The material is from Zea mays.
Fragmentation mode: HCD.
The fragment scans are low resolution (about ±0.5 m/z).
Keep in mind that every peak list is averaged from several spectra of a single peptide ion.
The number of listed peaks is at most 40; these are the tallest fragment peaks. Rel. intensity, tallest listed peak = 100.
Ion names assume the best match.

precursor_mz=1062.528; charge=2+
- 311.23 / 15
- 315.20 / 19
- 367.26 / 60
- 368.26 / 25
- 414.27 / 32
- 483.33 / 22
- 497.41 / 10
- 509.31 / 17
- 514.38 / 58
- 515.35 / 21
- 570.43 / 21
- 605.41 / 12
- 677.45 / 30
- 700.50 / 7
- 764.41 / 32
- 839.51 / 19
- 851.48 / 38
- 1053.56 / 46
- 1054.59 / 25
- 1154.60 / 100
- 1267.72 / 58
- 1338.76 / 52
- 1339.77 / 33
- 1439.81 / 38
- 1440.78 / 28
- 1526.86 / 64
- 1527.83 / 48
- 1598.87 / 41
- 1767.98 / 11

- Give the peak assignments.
  367.26  y3
414.27  b5
497.41  y4-NH3
509.31  b6-H2O
514.38  y4
515.35  y4 isotope
570.43  a7
677.45  y5
764.41  y6
839.51  b10-H2O
851.48  y7
1154.60  y10
1267.72  y11
1338.76  y12
1339.77  y12 isotope
1439.81  y13
1440.78  y13 isotope
1526.86  y14
1527.83  y14 isotope
1767.98  y17

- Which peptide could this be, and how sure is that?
  ADVAGLASTAITTTSSYFYGK (confidence 99%)

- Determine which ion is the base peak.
  The peak at m/z 1154.60 is assigned to y10, which represents the last 10 residues (TTTSSYFYGK), charge 1+.

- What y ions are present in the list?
  y3, y4, y5, y6, y7, y10, y11, y12, y13, y14 and y17.

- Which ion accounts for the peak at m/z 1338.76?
  The identity of the m/z 1338.76 peak is y12: the last 12 residues (AITTTSSYFYGK), charge 1+.

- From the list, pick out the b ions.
  b5.